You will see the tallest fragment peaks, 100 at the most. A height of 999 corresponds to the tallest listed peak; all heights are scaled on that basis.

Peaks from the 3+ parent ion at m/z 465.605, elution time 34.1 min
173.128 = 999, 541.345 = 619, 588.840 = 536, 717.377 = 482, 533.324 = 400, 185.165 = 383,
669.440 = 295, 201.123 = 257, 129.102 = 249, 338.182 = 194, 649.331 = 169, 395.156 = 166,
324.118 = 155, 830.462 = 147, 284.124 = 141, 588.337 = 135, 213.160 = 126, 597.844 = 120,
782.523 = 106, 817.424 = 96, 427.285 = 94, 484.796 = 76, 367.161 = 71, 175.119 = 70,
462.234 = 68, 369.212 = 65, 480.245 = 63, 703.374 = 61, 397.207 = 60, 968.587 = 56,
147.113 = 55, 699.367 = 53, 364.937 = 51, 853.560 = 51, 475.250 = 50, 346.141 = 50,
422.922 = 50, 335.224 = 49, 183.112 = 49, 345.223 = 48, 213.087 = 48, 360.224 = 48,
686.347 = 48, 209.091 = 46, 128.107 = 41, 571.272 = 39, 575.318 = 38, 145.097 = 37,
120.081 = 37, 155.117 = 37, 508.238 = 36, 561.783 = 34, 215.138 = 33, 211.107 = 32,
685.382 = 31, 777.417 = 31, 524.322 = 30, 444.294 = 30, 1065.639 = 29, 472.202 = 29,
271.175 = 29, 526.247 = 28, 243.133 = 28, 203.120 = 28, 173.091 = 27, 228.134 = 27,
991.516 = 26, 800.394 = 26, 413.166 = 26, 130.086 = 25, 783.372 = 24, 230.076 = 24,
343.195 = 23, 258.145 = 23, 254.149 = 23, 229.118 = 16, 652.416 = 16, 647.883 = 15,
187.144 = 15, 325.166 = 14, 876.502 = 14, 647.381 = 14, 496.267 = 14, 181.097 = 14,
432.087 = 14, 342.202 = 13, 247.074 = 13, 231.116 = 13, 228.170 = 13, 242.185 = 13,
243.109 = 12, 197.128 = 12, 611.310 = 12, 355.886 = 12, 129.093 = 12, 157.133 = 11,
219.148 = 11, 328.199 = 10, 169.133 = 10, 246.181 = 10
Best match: TVEPDAIKPVGIR (99%)
Modified residues: none | Elemental formula: C62H107N17O19 | Calculated mass: 1393.7929 Da | From protein: Cadherin-2 (CDH2, P19022) | Position in protein: 795-807
Fragment matches:
173.13 → a2
541.35 → y5
588.84 → y11-H2O^2
533.32 → y10^2
669.44 → y6
201.12 → b2
284.12 → internal-PDA
597.84 → y11^2
782.52 → y7
427.29 → y8^2
484.80 → y9^2
175.12 → y1
397.21 → internal-PDAI
968.59 → y9
853.56 → y8
335.22 → y6^2
183.11 → b2-H2O
345.22 → y3
213.09 → internal-PD
211.11 → internal-VE-H2O
524.32 → y5-NH3
444.29 → y4
1065.64 → y10
271.18 → y5^2
413.17 → internal-EPDA
254.15 → internal-PVG
229.12 → internal-VE
652.42 → y6-NH3
647.88 → y12^2 iso1
647.38 → y12^2
242.19 → internal-IK
197.13 → internal-PV
355.89 → y10^3
328.20 → y3-NH3
169.13 → internal-PV-CO

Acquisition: Species: Homo sapiens. Note that fragmentation was by HCD.